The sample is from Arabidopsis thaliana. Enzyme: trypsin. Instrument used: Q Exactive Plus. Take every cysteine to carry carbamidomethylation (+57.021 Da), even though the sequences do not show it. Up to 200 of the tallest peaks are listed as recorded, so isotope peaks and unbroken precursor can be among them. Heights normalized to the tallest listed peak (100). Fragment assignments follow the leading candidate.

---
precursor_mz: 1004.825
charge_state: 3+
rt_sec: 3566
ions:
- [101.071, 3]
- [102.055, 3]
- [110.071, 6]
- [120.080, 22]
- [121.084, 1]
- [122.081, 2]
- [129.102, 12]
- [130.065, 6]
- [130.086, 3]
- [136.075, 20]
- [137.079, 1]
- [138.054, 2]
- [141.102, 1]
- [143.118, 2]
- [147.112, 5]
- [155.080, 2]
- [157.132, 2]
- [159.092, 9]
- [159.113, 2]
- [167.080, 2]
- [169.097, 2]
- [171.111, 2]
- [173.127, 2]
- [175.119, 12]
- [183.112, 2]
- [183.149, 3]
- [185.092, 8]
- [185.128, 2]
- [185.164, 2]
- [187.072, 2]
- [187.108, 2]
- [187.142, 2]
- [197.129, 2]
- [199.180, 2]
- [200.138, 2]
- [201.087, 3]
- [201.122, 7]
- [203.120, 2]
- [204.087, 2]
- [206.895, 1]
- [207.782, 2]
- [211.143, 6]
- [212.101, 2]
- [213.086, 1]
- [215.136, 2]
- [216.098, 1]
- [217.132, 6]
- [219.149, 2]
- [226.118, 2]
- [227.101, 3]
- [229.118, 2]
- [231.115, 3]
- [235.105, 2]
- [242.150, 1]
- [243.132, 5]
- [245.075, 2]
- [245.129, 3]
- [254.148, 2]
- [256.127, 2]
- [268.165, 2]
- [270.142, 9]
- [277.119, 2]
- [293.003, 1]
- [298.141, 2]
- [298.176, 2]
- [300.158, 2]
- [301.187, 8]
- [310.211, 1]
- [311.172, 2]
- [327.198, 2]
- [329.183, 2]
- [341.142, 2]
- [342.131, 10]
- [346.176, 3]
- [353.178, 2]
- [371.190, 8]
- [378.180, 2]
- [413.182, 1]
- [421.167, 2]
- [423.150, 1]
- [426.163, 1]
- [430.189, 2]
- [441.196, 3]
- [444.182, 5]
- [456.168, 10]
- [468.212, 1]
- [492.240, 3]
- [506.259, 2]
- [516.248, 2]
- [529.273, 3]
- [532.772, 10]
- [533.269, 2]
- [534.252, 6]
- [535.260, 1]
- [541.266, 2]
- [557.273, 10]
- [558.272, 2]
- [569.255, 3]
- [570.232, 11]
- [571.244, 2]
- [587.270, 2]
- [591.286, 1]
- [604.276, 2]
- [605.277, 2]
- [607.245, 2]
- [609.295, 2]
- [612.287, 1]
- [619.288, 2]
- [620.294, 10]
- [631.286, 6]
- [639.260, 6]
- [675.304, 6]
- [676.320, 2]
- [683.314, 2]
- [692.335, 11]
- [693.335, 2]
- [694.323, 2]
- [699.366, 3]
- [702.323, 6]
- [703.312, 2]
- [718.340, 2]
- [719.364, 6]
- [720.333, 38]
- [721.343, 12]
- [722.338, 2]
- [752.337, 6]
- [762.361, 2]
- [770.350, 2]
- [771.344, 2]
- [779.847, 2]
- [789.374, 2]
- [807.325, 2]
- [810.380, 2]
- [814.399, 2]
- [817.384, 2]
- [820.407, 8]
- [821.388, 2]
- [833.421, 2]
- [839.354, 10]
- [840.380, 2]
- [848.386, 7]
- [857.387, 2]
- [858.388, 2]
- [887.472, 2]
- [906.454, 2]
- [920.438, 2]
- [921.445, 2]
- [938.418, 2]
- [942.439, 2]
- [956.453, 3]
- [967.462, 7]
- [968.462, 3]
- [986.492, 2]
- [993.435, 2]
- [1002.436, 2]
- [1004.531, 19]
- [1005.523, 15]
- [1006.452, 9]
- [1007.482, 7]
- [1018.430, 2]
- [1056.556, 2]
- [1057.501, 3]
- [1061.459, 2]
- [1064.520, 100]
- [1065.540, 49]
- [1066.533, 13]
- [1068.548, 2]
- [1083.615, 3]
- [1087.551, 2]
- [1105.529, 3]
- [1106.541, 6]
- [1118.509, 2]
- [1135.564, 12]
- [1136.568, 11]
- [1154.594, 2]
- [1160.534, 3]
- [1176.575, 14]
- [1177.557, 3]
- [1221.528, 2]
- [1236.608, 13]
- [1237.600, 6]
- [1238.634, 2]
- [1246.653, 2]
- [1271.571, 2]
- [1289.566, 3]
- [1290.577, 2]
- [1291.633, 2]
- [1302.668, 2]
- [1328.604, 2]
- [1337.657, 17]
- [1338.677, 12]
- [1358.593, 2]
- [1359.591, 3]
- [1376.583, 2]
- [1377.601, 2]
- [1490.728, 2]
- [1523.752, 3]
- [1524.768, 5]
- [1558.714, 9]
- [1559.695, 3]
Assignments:
y1 +R 175.119
y4 +TSE 492.240
y5 +Q 620.294
y6 +V 719.364
y7 +T 820.407
y8 +F 967.462
y9 +P 1064.520
y9(2+) 532.772
y10 +A 1135.564
y11 +T 1236.608
y12 +T 1337.657
y14 +SV 1523.752
b4 444.182
b5 +L 557.273
b6 +Y 720.333
b7 +P 817.384
b9 +ED 1061.459
b10 +V 1160.534
b11 +E 1289.566
b12 +S 1376.583
b6-18 702.323
b11-18 1271.571
b12-18 1358.593
b14-18 1558.714
a5 529.273
a6 692.335
AP-28 internal 141.102
SV-28 internal 159.113
AP internal 169.097
SL-28 internal 173.127
SL-18 internal 183.112
SV internal 187.108
AE internal 201.087
SL internal 201.122
EL-28 internal 215.136
PE internal 227.101
VE internal 229.118
EL internal 243.132
ED internal 245.075
TAP internal 270.142
PFT internal 346.176
GAEL internal 371.190
PEDV internal 441.196
PEDVE internal 570.232
imm Q 101.071
imm E 102.055
imm F 120.080
imm Y 136.075
imm W 159.092
imm F iso1 121.084
imm Y iso1 137.079
y9(2+) iso1 533.269
b5 iso1 558.272
a6 iso1 693.335
b6 iso1 721.343
y8 iso1 968.462
y10 iso1 1136.568
y11 iso1 1237.600
b11 iso1 1290.577
b12-18 iso1 1359.591
y14 iso1 1524.768
Possible identities: {"WGAELYPEDVESLSVTTAPFTVQTSER": "99%"}
Modified residues: none | Monoisotopic mass: 3011.4400 Da | Intensity explained: 49% | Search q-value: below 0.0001 | Order not shown by the fragments: W1-E4, E8-D9, S14-V15, T24-E26